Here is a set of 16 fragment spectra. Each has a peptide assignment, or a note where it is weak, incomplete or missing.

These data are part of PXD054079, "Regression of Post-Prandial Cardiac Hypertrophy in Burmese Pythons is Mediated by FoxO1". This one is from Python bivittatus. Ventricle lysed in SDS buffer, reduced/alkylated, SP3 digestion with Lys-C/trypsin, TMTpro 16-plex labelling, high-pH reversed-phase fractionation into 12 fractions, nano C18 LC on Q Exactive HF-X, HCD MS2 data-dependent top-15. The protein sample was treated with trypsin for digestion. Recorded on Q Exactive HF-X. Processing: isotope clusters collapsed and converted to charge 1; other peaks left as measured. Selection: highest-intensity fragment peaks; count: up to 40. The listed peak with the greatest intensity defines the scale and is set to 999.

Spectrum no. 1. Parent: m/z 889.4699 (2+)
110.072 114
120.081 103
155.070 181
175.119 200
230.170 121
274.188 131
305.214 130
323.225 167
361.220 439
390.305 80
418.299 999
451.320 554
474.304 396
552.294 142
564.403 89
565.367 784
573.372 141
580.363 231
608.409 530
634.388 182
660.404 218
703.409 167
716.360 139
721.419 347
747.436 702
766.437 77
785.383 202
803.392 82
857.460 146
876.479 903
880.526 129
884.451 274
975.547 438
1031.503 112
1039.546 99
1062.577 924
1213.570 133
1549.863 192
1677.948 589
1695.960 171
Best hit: [TMTpro]-LFC[Trioxidation]SVESSVLSVR - high, 90%
Chemical formula: C70[13C]7H129N17[15N]2O26S
Protein match: Titin (TTN, A0A9F5I8Y1)
Stretches of unproven order: none
Fragment ions:
- y1, 175.119
- y2, 274.188
- y3, 361.220
- y4, 474.304
- y5, 573.372
- y6, 660.404
- y7, 747.436
- y8, 876.479
- y9, 975.547
- y10, 1062.577
- y11, 1213.570
- b1, 418.299
- b2, 565.367
- b3, 716.360
- b4, 803.392
- b6, 1031.503
- b4-H2O, 785.383
- b5-H2O, 884.451
- a1, 390.305
- F immonium, 120.081
- intact tag, 305.214

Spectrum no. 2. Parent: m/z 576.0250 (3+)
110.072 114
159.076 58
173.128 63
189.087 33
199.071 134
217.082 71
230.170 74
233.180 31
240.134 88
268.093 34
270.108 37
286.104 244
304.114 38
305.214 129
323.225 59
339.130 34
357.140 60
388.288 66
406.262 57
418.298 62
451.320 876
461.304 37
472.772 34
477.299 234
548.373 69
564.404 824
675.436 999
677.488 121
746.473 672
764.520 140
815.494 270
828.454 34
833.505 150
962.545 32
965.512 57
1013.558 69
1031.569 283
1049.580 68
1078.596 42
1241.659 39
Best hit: [TMTpro]-TAVVASESLLK[TMTpro] - very high, 99%
Chemical formula: C65[13C]14H138N14[15N]4O23
Protein match: Myosin-binding protein C, cardiac-type-like (LOC103067958, A0A9F2R9T7)
Stretches of unproven order: none
Fragment ions:
- y1, 451.320
- y2, 564.404
- y3, 677.488
- y4, 764.520
- b1, 406.262
- b2, 477.299
- b4, 675.436
- b5, 746.473
- b6, 833.505
- b7, 962.545
- b8, 1049.580
- b6-H2O, 815.494
- b8-H2O, 1031.569
- a3, 548.373
- int(AS), 159.076
- int(SE-CO), 189.087
- int(SE-H2O), 199.071
- int(SE), 217.082
- int(SES-H2O), 286.104
- int(SES), 304.114
- intact tag, 305.214

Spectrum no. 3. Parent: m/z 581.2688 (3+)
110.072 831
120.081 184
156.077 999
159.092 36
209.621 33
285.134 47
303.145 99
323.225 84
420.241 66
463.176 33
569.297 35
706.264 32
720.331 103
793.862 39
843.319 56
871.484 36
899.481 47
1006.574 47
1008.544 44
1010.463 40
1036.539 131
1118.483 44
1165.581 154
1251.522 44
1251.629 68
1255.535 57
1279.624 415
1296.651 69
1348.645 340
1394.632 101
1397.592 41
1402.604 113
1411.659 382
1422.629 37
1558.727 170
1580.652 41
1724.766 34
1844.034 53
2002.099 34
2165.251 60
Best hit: [TMTpro]-DRHWHENC[Carbamidomethyl]FH - very high, 99%
Chemical formula: C70[13C]7H105N23[15N]2O20S
Protein match: Four and a half LIM domains protein 2 (FHL2, A0A9F2R1F9)
Stretches of unproven order: R2-W4
Fragment ions:
- y1, 156.077
- y2, 303.145
- y3, 463.176
- y5, 706.264
- y6, 843.319
- b1, 420.241
- b4, 899.481
- b5, 1036.539
- b6, 1165.581
- b7, 1279.624
- b8(2+), 720.331
- b9(2+), 793.862
- y2-H2O, 285.134
- b8-NH3, 1422.629
- a4, 871.484
- a5, 1008.544
- a7, 1251.629
- H immonium, 110.072
- F immonium, 120.081
- W immonium, 159.092

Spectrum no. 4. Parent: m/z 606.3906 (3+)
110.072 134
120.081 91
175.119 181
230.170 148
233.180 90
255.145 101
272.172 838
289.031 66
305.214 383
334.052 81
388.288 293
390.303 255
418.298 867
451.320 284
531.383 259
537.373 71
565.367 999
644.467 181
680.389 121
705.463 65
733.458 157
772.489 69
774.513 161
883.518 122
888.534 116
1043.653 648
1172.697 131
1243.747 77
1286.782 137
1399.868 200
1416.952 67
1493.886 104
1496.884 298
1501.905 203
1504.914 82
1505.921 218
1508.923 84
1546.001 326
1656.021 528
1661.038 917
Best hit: [TMTpro]-LLLEPLK[TMTpro]EPR at M+1 - very high, 99%
Chemical formula: C72[13C]14H148N16[15N]4O21
Protein match: LIM domain only protein 7 isoform X3 (LMO7, A0A9F5IFL9)
Stretches of unproven order: P5-E8
Fragment ions:
- y1, 175.119
- y2, 272.172
- y6, 1043.653
- y7, 1172.697
- b1, 418.298
- b2, 531.383
- b3, 644.467
- y2-NH3, 255.145
- a1, 390.303
- int(EPLK[TMTpro]), 772.489
- intact tag, 305.214

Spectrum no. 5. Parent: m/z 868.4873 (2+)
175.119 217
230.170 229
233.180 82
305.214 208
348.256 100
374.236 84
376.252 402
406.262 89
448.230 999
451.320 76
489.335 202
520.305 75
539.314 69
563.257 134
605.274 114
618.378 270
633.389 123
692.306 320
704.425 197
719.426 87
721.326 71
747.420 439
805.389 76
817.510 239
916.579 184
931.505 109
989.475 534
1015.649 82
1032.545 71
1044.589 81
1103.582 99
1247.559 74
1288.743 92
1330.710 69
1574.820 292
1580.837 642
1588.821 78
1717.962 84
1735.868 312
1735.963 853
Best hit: [TMTpro]-TNLALVVGTN[Deamidated]SWR - very high, 99%
Chemical formula: C71[13C]7H127N19[15N]2O23
Protein match: Sodium/calcium exchanger 1 isoform X1 (LOC103058548, A0A9F2R3S3)
Stretches of unproven order: G8-T9, S11-W12
Fragment ions:
- y1, 175.119
- y3, 448.230
- y4, 563.257
- y6, 721.326
- y9, 1032.545
- y10, 1103.582
- y12, 1330.710
- b1, 406.262
- b2, 520.305
- b3, 633.389
- b4, 704.425
- b5, 817.510
- b6, 916.579
- b7, 1015.649
- b10, 1288.743
- precursor, 1735.963
- intact tag, 305.214

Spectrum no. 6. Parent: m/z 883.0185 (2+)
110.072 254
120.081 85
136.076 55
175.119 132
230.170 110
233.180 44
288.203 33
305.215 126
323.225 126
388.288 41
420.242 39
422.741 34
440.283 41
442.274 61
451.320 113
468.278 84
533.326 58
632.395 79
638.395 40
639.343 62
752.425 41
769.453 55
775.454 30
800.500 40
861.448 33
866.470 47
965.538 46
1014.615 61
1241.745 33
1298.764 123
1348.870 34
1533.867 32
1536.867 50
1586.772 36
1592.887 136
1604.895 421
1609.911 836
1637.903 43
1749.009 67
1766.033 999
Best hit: [TMTpro]-YGNINVATLLLNR - high, 90%
Chemical formula: C73[13C]7H134N20[15N]2O22
Protein match: Ankyrin-3 isoform X22 (ANK3, A0A9F5N0V8)
Stretches of unproven order: G2-N3, A7-N12
Fragment ions:
- y1, 175.119
- y7, 800.500
- b1, 468.278
- b3, 639.343
- b4, 752.425
- b5, 866.470
- b6, 965.538
- a1, 440.283
- Y immonium, 136.076
- intact tag, 305.215

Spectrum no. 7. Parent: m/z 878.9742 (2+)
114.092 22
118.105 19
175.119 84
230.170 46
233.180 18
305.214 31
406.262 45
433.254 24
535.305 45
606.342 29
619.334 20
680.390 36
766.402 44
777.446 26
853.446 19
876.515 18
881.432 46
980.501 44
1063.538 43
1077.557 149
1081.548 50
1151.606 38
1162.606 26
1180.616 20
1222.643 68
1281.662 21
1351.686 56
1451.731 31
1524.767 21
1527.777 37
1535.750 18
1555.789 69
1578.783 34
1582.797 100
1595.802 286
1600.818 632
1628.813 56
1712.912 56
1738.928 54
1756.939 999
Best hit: [TMTpro]-TEAGW[Dioxidation]VTVTSTLR - high, 90%
Chemical formula: C70[13C]7H126N18[15N]2O26
Protein match: Titin (TTN, A0A9F5I8Y1)
Stretches of unproven order: G4-W5, S10-L12
Fragment ions:
- y1, 175.119
- y7, 777.446
- y8, 876.515
- y10, 1151.606
- y11, 1222.643
- y12, 1351.686
- b1, 406.262
- b2, 535.305
- b3, 606.342
- b5, 881.432
- b6, 980.501
- b7, 1081.548
- b8, 1180.616
- b9, 1281.662
- y9-NH3, 1077.557
- b7-H2O, 1063.538
- b8-H2O, 1162.606
- b11-H2O, 1451.731
- precursor, 1756.939
- intact tag, 305.214

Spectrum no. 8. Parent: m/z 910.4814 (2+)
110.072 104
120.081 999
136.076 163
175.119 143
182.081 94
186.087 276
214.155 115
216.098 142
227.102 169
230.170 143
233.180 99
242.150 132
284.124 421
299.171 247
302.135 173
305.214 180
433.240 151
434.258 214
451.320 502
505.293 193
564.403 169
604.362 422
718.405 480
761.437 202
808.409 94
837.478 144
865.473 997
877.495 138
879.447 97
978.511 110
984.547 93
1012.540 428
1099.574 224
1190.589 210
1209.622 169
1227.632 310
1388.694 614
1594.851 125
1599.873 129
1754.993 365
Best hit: [TMTpro]-EAVGGFFSQIGQLY - very high, 99%
Chemical formula: C79[13C]7H127N17[15N]2O24
Protein match: Protein NipSnap homolog 2 (NIPSNAP2, A0A9F2QXC0)
Stretches of unproven order: I10-L13
Fragment ions:
- y1, 182.081
- b1, 434.258
- b2, 505.293
- b3, 604.362
- b5, 718.405
- b6, 865.473
- b7, 1012.540
- b8, 1099.574
- b9, 1227.632
- b9-H2O, 1209.622
- a6, 837.478
- a7, 984.547
- int(GQ), 186.087
- int(QI-CO), 214.155
- int(SQ), 216.098
- int(QI), 242.150
- int(QIG), 299.171
- F immonium, 120.081
- Y immonium, 136.076
- intact tag, 305.214

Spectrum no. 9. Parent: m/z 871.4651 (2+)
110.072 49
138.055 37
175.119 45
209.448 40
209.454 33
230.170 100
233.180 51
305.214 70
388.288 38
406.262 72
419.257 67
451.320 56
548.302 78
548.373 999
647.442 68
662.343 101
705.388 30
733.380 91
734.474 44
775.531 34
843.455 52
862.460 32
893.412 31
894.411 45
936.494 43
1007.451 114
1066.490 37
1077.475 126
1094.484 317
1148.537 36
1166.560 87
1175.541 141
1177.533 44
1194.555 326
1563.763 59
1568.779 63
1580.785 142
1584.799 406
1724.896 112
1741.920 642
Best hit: [TMTpro]-NENAC[Carbamidomethyl]NSVPK[TMTpro] at M+1 - very high, 99%
Chemical formula: C60[13C]14H123N17[15N]4O24S
Protein match: Aspartyl/asparaginyl beta-hydroxylase isoform X1 (ASPH, A0A9F2NPF5)
Stretches of unproven order: none
Fragment ions:
- y1, 451.320
- y2, 548.373
- y3, 647.442
- y4, 734.474
- b1, 419.257
- b2, 548.302
- b3, 662.343
- b4, 733.380
- b5, 893.412
- b6, 1007.451
- b7, 1094.484
- b8-H2O, 1175.541
- a4, 705.388
- a7, 1066.490
- intact tag, 305.214
- b5 M+1, 894.411

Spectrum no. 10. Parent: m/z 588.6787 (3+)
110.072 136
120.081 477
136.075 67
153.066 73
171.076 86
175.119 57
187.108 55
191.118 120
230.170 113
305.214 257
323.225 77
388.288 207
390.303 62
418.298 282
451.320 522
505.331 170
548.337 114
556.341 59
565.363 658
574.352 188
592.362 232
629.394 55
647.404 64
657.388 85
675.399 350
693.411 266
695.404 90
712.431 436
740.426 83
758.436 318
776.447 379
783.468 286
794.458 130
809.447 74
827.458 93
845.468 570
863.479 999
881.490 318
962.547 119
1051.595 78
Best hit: [TMTpro]-ISSTTSVAFNK[TMTpro] at M+1 - very high, 99%
Chemical formula: C66[13C]14H133N15[15N]4O24
Protein match: PDZ and LIM domain protein 5 isoform X1 (PDLIM5, A0A9F5IT30)
Stretches of unproven order: none
Fragment ions:
- y1, 451.320
- y2, 565.363
- y3, 712.431
- y4, 783.468
- b1, 418.298
- b2, 505.331
- b3, 592.362
- b4, 693.411
- b5, 794.458
- b6, 881.490
- b8, 1051.595
- y2-NH3, 548.337
- y3-NH3, 695.404
- b3-H2O, 574.352
- b4-H2O, 675.399
- b5-H2O, 776.447
- b6-H2O, 863.479
- b7-H2O, 962.547
- a1, 390.303
- int(SV), 187.108
- F immonium, 120.081
- intact tag, 305.214

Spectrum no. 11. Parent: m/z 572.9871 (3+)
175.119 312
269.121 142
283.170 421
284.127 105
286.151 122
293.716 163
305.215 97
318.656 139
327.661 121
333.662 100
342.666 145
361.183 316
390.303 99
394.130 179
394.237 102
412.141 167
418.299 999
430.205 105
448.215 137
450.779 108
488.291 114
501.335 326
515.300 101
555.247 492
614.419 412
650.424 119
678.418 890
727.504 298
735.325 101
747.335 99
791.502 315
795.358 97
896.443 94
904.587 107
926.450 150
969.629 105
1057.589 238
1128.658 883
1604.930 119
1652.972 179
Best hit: [TMTpro]-LM[Oxidation]LLLEVISGER + an aluminium ion in place of three protons (+23.958 Da) (site open) - high, 90%
Fragment ions:
- y1, 175.119
- y3, 361.183
- y4, 448.215
- y8, 926.450
- b1, 418.299
- b3, 678.418
- b4, 791.502
- b5, 904.587
- b6, 1057.589
- y2-H2O, 286.151
- y4-H2O, 430.205
- y7-H2O, 795.358
- b2-CH4SO, 501.335
- b3-CH4SO, 614.419
- b4-CH4SO, 727.504
- a1, 390.303
- a3, 650.424
- intact tag, 305.215

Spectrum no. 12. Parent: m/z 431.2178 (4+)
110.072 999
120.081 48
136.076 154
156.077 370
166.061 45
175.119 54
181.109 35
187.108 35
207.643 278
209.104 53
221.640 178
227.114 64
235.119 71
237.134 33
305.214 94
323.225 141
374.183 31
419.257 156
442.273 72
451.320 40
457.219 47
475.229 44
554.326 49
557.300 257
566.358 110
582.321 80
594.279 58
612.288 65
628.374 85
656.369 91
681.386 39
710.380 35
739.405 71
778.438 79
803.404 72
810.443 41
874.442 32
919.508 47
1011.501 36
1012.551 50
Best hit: [TMTpro]-HDVM[Oxidation]AHVHTFAH - very high, 99%
Chemical formula: C70[13C]7H113N21[15N]2O20S
Protein match: Adenylosuccinate lyase (ADSL, A0A9F2N4Y3)
Stretches of unproven order: none
Fragment ions:
- y1, 156.077
- y2, 227.114
- y3, 374.183
- y4, 475.229
- y5, 612.288
- b1, 442.273
- b1(2+), 221.640
- b2, 557.300
- b3, 656.369
- b4, 803.404
- b5, 874.442
- b6, 1011.501
- y2-H2O, 209.104
- y4-H2O, 457.219
- y5-H2O, 594.279
- b4-CH4SO, 739.405
- b5-CH4SO, 810.443
- a3, 628.374
- int(HV), 237.134
- H immonium, 110.072
- F immonium, 120.081
- intact tag, 305.214

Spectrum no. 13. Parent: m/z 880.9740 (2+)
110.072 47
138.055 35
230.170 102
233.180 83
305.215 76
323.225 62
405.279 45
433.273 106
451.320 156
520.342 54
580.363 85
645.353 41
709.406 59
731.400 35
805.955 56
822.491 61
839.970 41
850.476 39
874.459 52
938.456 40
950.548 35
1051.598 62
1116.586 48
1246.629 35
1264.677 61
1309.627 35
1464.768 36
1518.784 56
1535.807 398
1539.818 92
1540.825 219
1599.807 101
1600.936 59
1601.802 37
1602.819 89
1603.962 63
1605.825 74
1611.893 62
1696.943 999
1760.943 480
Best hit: [TMTpro]-QM[Oxidation]ETQLEEK[TMTpro] at M+1 - very high, 99%
Chemical formula: C62[13C]14H128N14[15N]4O26S
Protein match: Liprin-alpha-1 isoform X5 (PPFIA1, A0A9F5IPA0)
Stretches of unproven order: M2-E3
Fragment ions:
- y1, 451.320
- y2, 580.363
- y3, 709.406
- y4, 822.491
- y5, 950.548
- y6, 1051.598
- b1, 433.273
- b5, 938.456
- b8, 1309.627
- b3-CH4SO, 645.353
- b5-CH4SO, 874.459
- b7-CH4SO, 1116.586
- a1, 405.279
- intact tag, 305.215

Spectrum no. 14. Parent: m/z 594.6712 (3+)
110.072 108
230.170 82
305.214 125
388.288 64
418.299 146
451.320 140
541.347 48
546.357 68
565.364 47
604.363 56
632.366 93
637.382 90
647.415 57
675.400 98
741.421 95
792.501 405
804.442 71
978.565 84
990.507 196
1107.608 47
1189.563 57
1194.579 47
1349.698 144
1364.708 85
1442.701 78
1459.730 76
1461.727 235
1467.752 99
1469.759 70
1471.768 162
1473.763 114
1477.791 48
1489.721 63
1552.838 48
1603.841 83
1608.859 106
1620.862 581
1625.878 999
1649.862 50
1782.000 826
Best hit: [TMTpro]-IGAEEYHNLK[TMTpro] - low, 40%
Fragment ions:
- y1, 451.320
- y5, 978.565
- y6, 1107.608
- y9, 1364.708
- b1, 418.299
- b3, 546.357
- b4, 675.400
- b5, 804.442
- precursor, 1782.000
- H immonium, 110.072
- intact tag, 305.214

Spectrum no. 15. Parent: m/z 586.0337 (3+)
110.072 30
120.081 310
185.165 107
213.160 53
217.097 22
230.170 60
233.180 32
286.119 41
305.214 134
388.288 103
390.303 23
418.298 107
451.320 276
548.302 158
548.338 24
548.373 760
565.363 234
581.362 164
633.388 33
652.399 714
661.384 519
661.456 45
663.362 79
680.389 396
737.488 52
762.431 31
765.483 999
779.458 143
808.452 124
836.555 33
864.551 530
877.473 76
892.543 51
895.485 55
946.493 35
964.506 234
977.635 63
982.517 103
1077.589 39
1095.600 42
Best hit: [TMTpro]-LYALVLVN[Deamidated]NK[TMTpro] - very high, 98%
Chemical formula: C70[13C]14H140N14[15N]4O21
Protein match: Biglycan (BGN, A0A9F2NV02)
Stretches of unproven order: none
Fragment ions:
- y1, 451.320
- y2, 565.363
- y3, 680.389
- y4, 779.458
- y5, 892.543
- b1, 418.298
- b2, 581.362
- b3, 652.399
- b4, 765.483
- b5, 864.551
- b6, 977.635
- y2-NH3, 548.338
- y3-NH3, 663.362
- y4-NH3, 762.431
- y9-NH3(2+), 661.384
- a1, 390.303
- a4, 737.488
- a5, 836.555
- int(LV-CO), 185.165
- int(LV), 213.160
- intact tag, 305.214

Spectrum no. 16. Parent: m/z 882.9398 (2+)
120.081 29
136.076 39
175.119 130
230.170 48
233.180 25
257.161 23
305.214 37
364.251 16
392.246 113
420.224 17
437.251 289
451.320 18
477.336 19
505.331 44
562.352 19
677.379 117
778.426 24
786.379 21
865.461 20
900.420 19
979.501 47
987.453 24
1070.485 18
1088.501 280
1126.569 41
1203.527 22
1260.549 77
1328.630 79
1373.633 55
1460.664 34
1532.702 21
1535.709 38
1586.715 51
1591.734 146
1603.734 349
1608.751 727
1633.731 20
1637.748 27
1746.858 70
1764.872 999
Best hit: [TMTpro]-SIGDTSNFSDYVR - very high, 99%
Chemical formula: C70[13C]7H118N18[15N]2O27
Protein match: E1 ubiquitin-activating enzyme (UBA1, A0A9F5IFX0)
Stretches of unproven order: S9-D10, Y11-V12
Fragment ions:
- y1, 175.119
- y3, 437.251
- y6, 786.379
- y7, 900.420
- y8, 987.453
- y9, 1088.501
- y10, 1203.527
- y11, 1260.549
- y12, 1373.633
- b1, 392.246
- b2, 505.331
- b3, 562.352
- b4, 677.379
- b5, 778.426
- b6, 865.461
- b7, 979.501
- b8, 1126.569
- b10, 1328.630
- y2-NH3, 257.161
- y3-NH3, 420.224
- y9-H2O, 1070.485
- a1, 364.251
- a2, 477.336
- precursor, 1764.872
- F immonium, 120.081
- Y immonium, 136.076
- intact tag, 305.214